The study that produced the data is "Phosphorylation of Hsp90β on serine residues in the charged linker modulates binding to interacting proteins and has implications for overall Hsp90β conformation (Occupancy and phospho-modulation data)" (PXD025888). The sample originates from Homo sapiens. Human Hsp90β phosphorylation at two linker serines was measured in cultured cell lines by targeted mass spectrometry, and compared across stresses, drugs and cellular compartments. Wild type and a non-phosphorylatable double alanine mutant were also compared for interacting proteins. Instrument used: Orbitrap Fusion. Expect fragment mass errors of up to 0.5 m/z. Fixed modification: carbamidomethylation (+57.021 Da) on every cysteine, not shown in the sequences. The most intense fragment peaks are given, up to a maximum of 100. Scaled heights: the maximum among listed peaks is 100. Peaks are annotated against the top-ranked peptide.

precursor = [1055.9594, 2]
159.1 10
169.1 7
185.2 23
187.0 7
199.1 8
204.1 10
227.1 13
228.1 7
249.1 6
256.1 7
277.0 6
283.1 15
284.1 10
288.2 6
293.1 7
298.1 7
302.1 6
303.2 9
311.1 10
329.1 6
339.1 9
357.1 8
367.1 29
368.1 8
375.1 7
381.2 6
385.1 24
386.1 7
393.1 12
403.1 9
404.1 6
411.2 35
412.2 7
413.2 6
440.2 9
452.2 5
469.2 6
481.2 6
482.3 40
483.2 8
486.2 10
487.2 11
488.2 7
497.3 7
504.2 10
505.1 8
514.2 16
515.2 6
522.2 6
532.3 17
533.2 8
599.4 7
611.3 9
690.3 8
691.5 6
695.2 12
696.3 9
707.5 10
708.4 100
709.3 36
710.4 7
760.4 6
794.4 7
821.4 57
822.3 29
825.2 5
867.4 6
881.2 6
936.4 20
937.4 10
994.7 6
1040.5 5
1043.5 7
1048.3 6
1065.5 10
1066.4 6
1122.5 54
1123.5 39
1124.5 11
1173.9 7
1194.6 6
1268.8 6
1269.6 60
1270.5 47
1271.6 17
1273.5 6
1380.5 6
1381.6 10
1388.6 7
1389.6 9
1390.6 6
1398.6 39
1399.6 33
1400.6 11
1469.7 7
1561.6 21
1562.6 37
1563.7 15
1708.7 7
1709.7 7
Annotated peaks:
185.2: y1 +R(+10.01)
411.2: y3 +PE
482.3: y4 +A
611.3: y5 +E
708.4: y6 +P
821.4: y7 +I
936.4: y8 +D
1065.5: y9 +E
1122.5: y10 +G
1269.6: y11 +F
1398.6: y12 +E
1561.6: y13 +Y
1708.7: y14 +F
302.1: b3 +EDG
403.1: b4 +T
393.1: y3-H2O
690.3: y6-H2O
1380.5: y12-H2O
1381.6: y12-NH3
227.1: b2-H2O
385.1: b4-H2O
532.3: b5-H2O
695.2: b6-H2O
825.2: b7-NH3
375.1: a4
522.2: a5
412.2: y3+i
483.2: y4+i
709.3: y6+i
822.3: y7+i
937.4: y8+i
1066.4: y9+i
1123.5: y10+i
1270.5: y11+i
1399.6: y12+i
1709.7: y14+i
Ranking:
1. EDGTFYEFGEDIPEAPER(+10.01) [0.99]
Modifications: a heavy SILAC label on R18; Calculated mass: 2109.9043 Da; Bond coverage: 14 of 17; Protein match: Asparagine--tRNA ligase, cytoplasmic (NARS1, O43776); Measured neutral mass: 2109.904 Da